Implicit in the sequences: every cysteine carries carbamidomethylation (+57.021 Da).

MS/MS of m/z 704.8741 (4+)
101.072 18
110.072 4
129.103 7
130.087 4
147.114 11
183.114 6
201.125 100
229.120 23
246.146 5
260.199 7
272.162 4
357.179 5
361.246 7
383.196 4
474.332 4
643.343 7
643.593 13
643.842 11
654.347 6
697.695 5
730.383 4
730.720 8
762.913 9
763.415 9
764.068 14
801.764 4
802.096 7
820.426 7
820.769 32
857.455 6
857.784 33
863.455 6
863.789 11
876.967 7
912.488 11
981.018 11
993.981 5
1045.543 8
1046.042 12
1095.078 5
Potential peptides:
1) DLQGLTVEHAIDSFREGETMILTLK (prob. 0.99)
Modified residues: none | Elemental formula: C123H202N32O41S | Calculated mass: 2815.4426 Da | Precursor error: +8.8 ppm | Share of listed intensity explained: 79% | Bond coverage: 15 of 24 | Source protein: U4/U6.U5 tri-snRNP-associated protein 1 (SART1, O43290) | Protein positions: 253-277 | Taxon: Homo sapiens | Neutral mass: 2815.467 Da
Explained peaks: 101.072 (immonium Q); 110.072 (immonium H); 129.103 (y1-H2O); 130.087 (y1-NH3); 147.114 (y1); 201.125 (a2); 229.120 (b2); 260.199 (y2); 272.162 (internal GLT); 357.179 (b3); 361.246 (y3); 474.332 (y4); 654.347 (y17^3); 730.383 (y19^3); 730.720 (y19^3 M+1); 762.913 (y13^2); 763.415 (y13^2 M+1); 764.068 (y20^3); 801.764 (y21^3); 802.096 (y21^3 M+1); 820.426 (y14^2); 820.769 (y22^3); 863.455 (y23^3); 863.789 (y23^3 M+1); 876.967 (y15^2); 912.488 (y16^2); 981.018 (y17^2); 1045.543 (y18^2); 1046.042 (y18^2 M+1); 1095.078 (y19^2)

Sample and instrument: The material is from Homo sapiens. Conditions of this sample: extract: whole proteome; method: triplex SILAC (light/medium/heavy), basic reversed-phase fractionation, Q Exactive; silac mix: light DMSO, medium lenalidomide 1 uM, heavy lenalidomide 10 uM; fraction: 18. The peptides come from proteins digested with trypsin. Spectra were acquired by HCD fragmentation.